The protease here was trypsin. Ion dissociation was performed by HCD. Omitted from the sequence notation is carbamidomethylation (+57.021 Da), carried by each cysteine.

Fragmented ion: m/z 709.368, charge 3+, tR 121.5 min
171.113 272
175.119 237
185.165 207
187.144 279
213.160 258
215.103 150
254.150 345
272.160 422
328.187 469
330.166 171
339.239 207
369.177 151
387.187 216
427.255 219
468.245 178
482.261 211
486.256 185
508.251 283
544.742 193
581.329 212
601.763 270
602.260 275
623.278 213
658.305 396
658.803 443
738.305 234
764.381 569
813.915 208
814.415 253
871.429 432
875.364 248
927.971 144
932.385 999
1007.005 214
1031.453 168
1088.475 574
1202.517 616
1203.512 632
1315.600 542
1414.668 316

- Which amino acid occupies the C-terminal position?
  Arginine, written R.

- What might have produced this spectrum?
  IGTLDVIVLNGVGHDDFADR (confident)

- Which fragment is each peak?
  175.119	y1
508.251	y4
623.278	y5
738.305	y6
875.364	y7
932.385	y8
1031.453	y9
1088.475	y10
544.742	y10++
1202.517	y11
601.763	y11++
1315.600	y12
658.305	y12++
1414.668	y13
764.381	y14++
813.915	y15++
871.429	y16++
927.971	y17++
1007.005	y19++
171.113	b2
272.160	b3
254.150	b3-H2O
482.261	b5-H2O
581.329	b6-H2O
185.165	internal VI-CO
213.160	internal VI
215.103	internal DV
328.187	internal LDV
330.166	internal TLD
387.187	internal GTLD
427.255	internal DVIV
602.260	y11++ iso1
658.803	y12++ iso1
814.415	y15++ iso1
1203.512	y11 iso1

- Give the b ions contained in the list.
  b2 and b3.

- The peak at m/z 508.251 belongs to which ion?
  The peak at m/z 508.251 belongs to y4, i.e. the last 4 residues (FADR), charge 1+.